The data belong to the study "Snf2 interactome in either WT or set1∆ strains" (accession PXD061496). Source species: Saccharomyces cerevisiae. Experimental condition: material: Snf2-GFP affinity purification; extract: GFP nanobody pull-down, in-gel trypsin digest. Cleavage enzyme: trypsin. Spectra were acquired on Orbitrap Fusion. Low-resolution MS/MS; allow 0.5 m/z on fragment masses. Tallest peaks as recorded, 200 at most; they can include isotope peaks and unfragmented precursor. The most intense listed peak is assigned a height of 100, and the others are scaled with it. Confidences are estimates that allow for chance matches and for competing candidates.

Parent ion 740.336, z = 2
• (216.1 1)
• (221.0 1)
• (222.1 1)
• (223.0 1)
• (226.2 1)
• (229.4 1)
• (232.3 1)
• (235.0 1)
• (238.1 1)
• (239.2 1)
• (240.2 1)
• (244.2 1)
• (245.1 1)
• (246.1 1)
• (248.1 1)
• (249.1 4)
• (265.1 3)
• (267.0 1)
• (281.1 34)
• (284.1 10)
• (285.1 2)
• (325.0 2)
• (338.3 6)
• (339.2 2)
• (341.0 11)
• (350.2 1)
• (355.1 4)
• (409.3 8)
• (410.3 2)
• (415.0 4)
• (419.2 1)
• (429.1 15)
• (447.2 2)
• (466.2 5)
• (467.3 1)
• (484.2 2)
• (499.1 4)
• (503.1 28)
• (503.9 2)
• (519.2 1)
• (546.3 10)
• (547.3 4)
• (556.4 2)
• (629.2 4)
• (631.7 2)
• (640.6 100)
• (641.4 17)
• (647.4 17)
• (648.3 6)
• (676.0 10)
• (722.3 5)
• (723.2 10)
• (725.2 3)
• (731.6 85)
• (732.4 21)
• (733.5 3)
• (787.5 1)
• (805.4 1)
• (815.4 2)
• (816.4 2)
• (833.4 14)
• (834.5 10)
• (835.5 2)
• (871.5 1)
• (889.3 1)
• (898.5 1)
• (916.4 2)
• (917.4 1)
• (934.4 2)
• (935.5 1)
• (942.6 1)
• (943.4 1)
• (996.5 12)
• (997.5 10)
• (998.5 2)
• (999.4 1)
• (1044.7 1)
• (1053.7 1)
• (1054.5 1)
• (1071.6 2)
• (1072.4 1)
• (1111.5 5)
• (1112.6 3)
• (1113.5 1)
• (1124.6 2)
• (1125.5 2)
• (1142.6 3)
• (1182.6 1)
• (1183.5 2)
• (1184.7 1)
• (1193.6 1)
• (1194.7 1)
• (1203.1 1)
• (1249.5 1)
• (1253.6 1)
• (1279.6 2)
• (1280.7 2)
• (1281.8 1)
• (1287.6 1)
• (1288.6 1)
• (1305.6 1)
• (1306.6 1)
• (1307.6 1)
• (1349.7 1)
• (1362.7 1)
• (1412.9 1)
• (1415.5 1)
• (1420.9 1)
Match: EAPADYWTHAYR, 0.99
Intensity explained: 54%
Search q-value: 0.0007
Marked peaks: 338.3 is y2; 409.3 is y3; 410.3 is y3 M+1; 466.2 is b5-H2O; 467.3 is b5-H2O M+1; 499.1 is y7^2+; 546.3 is y4; 547.3 is y4 M+1; 640.6 is y10^2+; 647.4 is y5 or b6; 676.0 is y11^2+; 731.6 is parent-H2O^2+; 833.4 is y6 or b7; 996.5 is y7; 997.5 is y7 M+1; 1071.6 is b9; 1072.4 is b9 M+1; 1111.5 is y8; 1112.6 is y8 M+1; 1142.6 is b10; 1279.6 is y10; 1280.7 is y10 M+1